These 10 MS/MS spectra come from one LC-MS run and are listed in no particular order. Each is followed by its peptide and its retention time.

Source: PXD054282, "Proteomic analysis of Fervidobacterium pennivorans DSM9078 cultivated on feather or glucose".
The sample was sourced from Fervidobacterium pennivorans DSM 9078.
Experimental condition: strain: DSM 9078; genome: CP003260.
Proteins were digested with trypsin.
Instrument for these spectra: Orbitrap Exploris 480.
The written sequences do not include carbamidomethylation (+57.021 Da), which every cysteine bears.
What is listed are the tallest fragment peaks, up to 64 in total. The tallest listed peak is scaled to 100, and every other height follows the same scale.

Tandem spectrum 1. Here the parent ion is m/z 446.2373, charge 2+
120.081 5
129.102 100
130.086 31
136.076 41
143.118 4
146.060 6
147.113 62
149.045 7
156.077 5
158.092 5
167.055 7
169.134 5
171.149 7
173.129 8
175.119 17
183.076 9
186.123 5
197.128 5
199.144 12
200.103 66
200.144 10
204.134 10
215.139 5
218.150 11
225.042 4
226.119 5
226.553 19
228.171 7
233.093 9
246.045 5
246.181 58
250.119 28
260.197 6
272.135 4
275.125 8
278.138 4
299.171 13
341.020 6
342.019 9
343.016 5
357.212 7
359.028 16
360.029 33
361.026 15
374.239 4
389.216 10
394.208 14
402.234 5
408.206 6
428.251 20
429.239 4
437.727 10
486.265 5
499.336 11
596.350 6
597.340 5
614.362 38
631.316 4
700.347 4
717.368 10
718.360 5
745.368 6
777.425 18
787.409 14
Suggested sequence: NYDRPVK (99%)
Matched peaks: 129.102 y1-H2O | 147.113 y1 | 246.181 y2 | 136.076 Imm-Y | 614.362 y5 | 130.086 y1-NH3 | 250.119 a2 | 777.425 y6 | 299.171 y5-NH3++ | 499.336 y4 | 389.216 y6++ | 437.727 precursor-NH3++ | 717.368 a6 | 275.125 b4++ | 228.171 y2-H2O | 745.368 b6 | 596.350 y5-H2O | 597.340 y5-NH3
RT (min): 14.1

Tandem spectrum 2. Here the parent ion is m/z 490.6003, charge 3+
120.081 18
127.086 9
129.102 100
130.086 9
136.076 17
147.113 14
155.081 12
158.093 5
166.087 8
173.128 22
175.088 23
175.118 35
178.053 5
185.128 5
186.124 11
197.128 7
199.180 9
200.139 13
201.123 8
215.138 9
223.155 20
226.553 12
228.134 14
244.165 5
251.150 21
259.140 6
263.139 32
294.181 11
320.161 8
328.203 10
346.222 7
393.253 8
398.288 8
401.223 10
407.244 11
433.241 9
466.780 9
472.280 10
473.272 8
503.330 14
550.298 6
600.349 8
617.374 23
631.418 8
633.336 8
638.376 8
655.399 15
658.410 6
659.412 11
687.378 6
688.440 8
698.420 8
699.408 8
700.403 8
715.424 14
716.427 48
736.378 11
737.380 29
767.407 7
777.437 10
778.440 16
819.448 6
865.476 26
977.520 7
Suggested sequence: HLLEGTW(ox)NSLKR (90%)
Matched peaks: 175.118 y1 | 617.374 y5 | 251.150 b2 | 223.155 a2 | 503.330 y4 | 200.139 y3-NH3++ | 401.223 y6-H2O++ | 600.349 y5-NH3 | 633.336 b6-H2O | 398.288 y3-H2O | 346.222 b3-H2O | 977.520 y8 | 550.298 b5 | 819.448 y6 | 158.093 y1-NH3
RT (min): 33.7

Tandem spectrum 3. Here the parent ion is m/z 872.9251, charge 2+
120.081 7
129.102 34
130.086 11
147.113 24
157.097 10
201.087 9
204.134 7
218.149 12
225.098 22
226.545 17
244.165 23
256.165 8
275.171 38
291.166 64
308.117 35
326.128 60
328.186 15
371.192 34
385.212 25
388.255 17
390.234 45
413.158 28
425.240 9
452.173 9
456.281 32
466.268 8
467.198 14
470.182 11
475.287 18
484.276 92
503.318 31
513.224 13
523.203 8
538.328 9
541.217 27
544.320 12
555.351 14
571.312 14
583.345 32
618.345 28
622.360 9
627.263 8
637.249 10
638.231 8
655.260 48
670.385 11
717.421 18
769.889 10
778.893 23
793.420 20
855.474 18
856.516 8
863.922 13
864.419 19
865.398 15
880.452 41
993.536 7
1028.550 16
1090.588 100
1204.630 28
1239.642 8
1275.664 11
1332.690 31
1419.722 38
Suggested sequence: GMHSGANPISGNFSLGAK (99%)
Matched peaks: 1090.588 y11 | 326.128 b3 | 655.260 b7 | 880.452 y9 | 1419.722 y15 | 275.171 y3 | 308.117 b3-H2O | 129.102 y1-H2O | 1332.690 y14 | 1204.630 y12 | 413.158 b4 | 541.217 b6 | 147.113 y1 | 778.893 y16++ | 225.098 int(HS) | 793.420 y8 | 864.419 precursor-NH3++ | 475.287 y5 | 388.255 y4 | 865.398 b9 | 863.922 precursor-H2O++ | 513.224 a6 | 218.149 y2 | 470.182 b5 | 130.086 y1-NH3 | 1275.664 y13 | 769.889 y16-H2O++ | 637.249 b7-H2O | 622.360 y6 | 452.173 b5-H2O | 523.203 b6-H2O | 627.263 a7 | 638.231 b7-NH3 | 120.081 Imm-F | 993.536 y10
RT (min): 49.0

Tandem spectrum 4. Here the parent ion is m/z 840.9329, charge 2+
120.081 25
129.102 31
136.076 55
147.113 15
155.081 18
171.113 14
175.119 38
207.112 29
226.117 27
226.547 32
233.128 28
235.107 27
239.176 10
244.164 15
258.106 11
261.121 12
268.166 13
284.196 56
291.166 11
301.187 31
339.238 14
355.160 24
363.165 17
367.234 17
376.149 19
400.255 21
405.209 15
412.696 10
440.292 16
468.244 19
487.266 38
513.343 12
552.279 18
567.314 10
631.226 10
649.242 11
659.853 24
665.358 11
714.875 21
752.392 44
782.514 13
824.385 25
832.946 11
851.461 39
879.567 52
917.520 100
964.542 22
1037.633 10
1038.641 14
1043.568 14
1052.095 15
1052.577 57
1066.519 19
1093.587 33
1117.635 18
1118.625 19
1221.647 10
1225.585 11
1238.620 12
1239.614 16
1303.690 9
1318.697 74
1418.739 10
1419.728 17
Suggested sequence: YAQPQEIVSLFNSGK (99%)
Matched peaks: 1318.697 y12 | 136.076 Imm-Y | 752.392 y7 | 851.461 y8 | 1093.587 y10 | 129.102 y1-H2O | 207.112 a2 | 235.107 b2 | 120.081 Imm-F | 355.160 int(PQE) | 659.853 y12++ | 964.542 y9 | 714.875 y13-H2O++ | 468.244 int(PQEI) | 552.279 y5 | 363.165 b3 | 405.209 y4 | 147.113 y1 | 291.166 y3 | 665.358 y6 | 567.314 int(PQEIV) | 1221.647 y11
RT (min): 83.1

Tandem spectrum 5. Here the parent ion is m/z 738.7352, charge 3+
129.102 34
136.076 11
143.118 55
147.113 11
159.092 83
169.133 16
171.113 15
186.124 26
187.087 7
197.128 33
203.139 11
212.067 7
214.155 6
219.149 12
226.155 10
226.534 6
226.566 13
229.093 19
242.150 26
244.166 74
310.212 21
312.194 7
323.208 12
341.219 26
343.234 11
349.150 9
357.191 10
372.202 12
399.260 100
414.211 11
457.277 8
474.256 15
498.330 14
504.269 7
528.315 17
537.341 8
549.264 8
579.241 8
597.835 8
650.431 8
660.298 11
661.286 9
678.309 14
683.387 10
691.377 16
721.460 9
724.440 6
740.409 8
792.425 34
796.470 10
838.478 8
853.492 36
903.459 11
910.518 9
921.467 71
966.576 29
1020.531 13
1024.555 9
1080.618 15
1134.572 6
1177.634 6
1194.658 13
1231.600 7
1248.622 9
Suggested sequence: GLWGKPTLINNVETYANVPK (99%)
Matched peaks: 159.092 Imm-W | 244.166 y2 | 921.467 y8 | 143.118 a2 | 853.492 b8 | 792.425 y7 | 129.102 y1-H2O | 197.128 int(VP) | 966.576 b9 | 341.219 int(LIN) | 186.124 int(GK) | 229.093 int(NN) | 528.315 y5 | 691.377 y6 | 169.133 int(VP-CO) | 171.113 b2 | 1080.618 b10 | 1194.658 b11 | 1020.531 y9 | 372.202 int(WGK) | 136.076 Imm-Y | 147.113 y1 | 343.234 y3 | 903.459 y8-H2O | 414.211 b4 | 357.191 b3 | 226.155 y2-H2O | 349.150 int(YAN) | 1248.622 y11 | 597.835 b11++ | 457.277 y4 | 740.409 b7 | 312.194 int(PTL) | 1231.600 y11-NH3 | 1134.572 y10 | 1177.634 b11-NH3
RT (min): 76.1

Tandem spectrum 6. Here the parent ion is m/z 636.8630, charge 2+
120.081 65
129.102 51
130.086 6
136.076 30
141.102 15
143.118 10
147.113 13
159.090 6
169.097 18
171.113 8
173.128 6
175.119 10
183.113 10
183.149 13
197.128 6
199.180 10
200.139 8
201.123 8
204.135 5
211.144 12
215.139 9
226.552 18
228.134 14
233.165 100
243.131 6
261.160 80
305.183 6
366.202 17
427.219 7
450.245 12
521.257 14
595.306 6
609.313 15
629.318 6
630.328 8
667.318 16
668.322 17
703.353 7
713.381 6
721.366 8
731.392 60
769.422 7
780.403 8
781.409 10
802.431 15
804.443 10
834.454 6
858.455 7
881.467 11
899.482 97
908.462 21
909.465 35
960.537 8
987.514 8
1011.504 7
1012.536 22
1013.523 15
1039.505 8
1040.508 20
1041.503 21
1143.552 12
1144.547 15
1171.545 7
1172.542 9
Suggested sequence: FIIPAPITDGTK (99%)
Matched peaks: 233.165 a2 | 899.482 y9 | 261.160 b2 | 120.081 Imm-F | 731.392 y7 | 129.102 y1-H2O | 169.097 int(PA) | 366.202 y7++ | 141.102 int(PA-CO) | 802.431 y8 | 521.257 y5 | 183.149 int(IP-CO) | 147.113 y1 | 450.245 y9++ | 211.144 int(IP) | 881.467 y9-H2O | 215.139 int(IT) | 427.219 int(PITD) | 713.381 y7-H2O | 130.086 y1-NH3 | 305.183 y3 | 197.128 int(IT-H2O) | 595.306 int(PAPITD)
RT (min): 75.0

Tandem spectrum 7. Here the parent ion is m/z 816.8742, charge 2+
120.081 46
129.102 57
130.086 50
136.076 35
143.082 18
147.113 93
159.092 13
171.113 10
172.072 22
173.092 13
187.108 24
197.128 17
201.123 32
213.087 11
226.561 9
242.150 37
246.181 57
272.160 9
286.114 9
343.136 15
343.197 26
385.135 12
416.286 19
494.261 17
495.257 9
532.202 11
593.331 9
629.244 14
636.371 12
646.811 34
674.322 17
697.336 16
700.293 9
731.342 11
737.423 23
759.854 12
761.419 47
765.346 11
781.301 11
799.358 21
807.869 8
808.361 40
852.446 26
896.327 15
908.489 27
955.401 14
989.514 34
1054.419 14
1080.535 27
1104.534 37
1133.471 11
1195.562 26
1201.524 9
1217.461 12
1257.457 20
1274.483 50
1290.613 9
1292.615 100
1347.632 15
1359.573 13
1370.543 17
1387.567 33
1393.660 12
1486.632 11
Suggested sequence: NGNGWDHDTGYGLVK (99%)
Matched peaks: 147.113 y1 | 129.102 y1-H2O | 246.181 y2 | 1274.483 b12 | 130.086 y1-NH3 | 808.361 precursor-NH3++ | 1104.534 y10 | 136.076 Imm-Y | 989.514 y9 | 1387.567 b13 | 852.446 y8 | 737.423 y7 | 172.072 b2 | 1257.457 b12-NH3 | 416.286 y4 | 1370.543 b13-NH3 | 674.322 y12++ | 343.136 b4 | 896.327 b8 | 1347.632 y12 | 159.092 Imm-W | 1359.573 a13 | 1217.461 b11 | 636.371 y6 | 759.854 y14++ | 781.301 b7 | 731.342 y13++ | 1486.632 b14 | 171.113 int(GL) | 1290.613 y11 | 286.114 b3 | 495.257 y9++ | 807.869 precursor-H2O++
RT (min): 76.6

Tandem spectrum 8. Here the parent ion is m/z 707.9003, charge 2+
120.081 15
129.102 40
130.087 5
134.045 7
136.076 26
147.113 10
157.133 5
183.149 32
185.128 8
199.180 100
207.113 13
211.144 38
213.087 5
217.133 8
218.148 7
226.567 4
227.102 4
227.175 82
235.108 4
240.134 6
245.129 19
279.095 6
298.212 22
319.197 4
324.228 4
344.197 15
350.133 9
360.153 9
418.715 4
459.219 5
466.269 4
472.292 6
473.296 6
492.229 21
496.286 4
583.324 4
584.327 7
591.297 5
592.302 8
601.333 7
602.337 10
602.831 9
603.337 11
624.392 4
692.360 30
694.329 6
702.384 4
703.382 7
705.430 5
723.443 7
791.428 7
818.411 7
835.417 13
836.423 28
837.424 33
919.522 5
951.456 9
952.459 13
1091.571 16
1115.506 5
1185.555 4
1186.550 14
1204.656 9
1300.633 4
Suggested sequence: PLIGDKVPEFTAK (99%)
Matched peaks: 129.102 y1-H2O | 211.144 b2 | 183.149 a2 | 692.360 y6 | 1091.571 y10 | 120.081 Imm-F | 603.337 y11++ 13C | 147.113 y1 | 602.831 y11++ | 1204.656 y11 | 218.148 y2 | 723.443 b7 | 791.428 y7 | 919.522 y8 | 130.087 y1-NH3 | 705.430 b7-H2O | 466.269 y4 | 319.197 y3 | 324.228 b3
RT (min): 75.8

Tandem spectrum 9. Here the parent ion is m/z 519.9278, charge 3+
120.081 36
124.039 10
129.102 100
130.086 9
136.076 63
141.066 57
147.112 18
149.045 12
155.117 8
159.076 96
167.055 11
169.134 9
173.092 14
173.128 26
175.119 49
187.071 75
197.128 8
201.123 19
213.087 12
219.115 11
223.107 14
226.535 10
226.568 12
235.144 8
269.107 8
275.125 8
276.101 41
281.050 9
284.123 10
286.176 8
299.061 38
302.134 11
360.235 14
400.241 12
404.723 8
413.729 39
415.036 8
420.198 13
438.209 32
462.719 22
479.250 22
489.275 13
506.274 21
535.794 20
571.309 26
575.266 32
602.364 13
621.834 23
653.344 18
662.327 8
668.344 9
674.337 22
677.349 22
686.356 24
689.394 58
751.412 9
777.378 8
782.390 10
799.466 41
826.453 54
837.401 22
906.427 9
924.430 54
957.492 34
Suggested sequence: GEETALMHSIEGKR (99%)
Matched peaks: 159.076 a2 | 187.071 b2 | 689.394 y6 | 826.453 y7 | 175.119 y1 | 413.729 y7++ | 957.492 y8 | 571.309 y10++ | 686.356 y12++ | 621.834 y11++ | 479.250 y8++ | 677.349 y12-H2O++ | 535.794 y9++ | 360.235 y3 | 602.364 y5 | 489.275 y4 | 302.134 int(ETA) | 284.123 int(ETA-H2O) | 286.176 int(TAL) | 404.723 y7-H2O++
RT (min): 37.9

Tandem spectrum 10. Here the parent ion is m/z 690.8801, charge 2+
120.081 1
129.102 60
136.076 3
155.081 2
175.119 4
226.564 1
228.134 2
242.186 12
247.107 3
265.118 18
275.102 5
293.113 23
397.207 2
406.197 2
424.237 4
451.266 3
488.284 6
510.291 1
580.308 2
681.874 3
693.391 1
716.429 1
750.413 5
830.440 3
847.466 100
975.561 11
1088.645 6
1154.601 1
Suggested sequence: EYLKPGIELYR (99%)
Matched peaks: 847.466 y7 | 293.113 b2 | 265.118 a2 | 242.186 int(LK) | 975.561 y8 | 488.284 y8++ | 1088.645 y9 | 750.413 y6 | 275.102 b2-H2O | 175.119 y1 | 424.237 y7++ | 830.440 y7-NH3 | 136.076 Imm-Y | 451.266 y3 | 681.874 precursor-H2O++ | 406.197 b3 | 397.207 int(PGIE) | 155.081 int(PG) | 580.308 y4 | 510.291 int(PGIEL) | 693.391 y5
RT (min): 96.2